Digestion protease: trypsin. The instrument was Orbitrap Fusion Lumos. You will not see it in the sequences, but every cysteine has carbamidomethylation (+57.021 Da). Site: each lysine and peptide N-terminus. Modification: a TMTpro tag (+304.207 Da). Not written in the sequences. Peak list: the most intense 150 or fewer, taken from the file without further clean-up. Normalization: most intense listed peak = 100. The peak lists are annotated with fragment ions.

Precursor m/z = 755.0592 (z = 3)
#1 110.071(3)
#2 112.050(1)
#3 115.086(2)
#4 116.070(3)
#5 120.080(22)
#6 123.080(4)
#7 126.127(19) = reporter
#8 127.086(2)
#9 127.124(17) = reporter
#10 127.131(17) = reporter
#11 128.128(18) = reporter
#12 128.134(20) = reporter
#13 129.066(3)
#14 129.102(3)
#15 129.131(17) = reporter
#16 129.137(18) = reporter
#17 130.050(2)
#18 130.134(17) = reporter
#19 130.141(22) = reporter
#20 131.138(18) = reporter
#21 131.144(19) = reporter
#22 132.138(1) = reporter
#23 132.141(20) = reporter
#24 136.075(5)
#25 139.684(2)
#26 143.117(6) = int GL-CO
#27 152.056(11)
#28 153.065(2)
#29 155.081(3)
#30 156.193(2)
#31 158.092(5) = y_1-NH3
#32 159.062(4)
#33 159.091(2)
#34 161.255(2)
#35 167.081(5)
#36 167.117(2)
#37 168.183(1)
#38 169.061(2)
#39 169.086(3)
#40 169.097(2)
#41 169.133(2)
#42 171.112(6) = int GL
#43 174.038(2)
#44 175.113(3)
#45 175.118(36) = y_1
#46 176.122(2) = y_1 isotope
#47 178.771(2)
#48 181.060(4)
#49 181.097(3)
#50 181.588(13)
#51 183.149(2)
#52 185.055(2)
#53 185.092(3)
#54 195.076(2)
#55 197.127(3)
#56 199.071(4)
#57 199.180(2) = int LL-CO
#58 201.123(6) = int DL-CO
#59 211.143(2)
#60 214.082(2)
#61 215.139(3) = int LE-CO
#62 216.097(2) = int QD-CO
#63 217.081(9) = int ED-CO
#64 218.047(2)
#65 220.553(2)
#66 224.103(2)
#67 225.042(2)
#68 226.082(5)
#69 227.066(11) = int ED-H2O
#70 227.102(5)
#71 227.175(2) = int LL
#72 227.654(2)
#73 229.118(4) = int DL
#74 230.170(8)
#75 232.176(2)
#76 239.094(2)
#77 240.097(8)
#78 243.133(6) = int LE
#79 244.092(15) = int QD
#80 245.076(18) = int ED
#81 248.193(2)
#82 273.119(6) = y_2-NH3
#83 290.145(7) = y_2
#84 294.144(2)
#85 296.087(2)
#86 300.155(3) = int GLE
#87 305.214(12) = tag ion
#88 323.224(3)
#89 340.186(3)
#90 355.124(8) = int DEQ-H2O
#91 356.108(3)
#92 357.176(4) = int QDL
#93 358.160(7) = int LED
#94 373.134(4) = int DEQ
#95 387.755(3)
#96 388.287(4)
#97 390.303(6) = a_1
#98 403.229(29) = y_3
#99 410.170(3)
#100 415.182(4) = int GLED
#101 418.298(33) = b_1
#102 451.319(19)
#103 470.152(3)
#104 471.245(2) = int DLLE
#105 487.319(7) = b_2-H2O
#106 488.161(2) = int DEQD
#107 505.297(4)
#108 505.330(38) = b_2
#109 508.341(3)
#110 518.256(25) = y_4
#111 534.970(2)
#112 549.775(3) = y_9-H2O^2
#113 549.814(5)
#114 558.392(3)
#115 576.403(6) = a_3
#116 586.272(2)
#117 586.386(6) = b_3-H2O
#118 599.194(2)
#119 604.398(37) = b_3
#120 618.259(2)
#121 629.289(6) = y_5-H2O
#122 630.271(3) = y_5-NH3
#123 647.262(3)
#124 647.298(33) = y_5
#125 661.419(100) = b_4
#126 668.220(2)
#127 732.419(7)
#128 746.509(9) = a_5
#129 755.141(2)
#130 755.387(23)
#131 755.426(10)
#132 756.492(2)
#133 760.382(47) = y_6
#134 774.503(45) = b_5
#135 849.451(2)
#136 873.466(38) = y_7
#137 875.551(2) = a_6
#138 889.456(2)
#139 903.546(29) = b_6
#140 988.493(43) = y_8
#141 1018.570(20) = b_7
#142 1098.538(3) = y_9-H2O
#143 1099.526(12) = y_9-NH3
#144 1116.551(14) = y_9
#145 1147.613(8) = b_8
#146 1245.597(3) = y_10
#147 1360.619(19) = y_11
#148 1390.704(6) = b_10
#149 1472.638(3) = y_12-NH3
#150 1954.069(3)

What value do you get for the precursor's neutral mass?
2262.156 Da, obtained as 3 × (m/z − 1.00728).

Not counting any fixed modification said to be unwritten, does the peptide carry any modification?
The answer is no.

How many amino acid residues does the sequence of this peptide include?
Length: 17 residues.

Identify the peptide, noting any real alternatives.
LSVGLEDEQDLLEDLDR
Est. probability: 0.99

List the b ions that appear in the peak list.
b1, b2, b3, b4, b5, b6, b7, b8 and b10.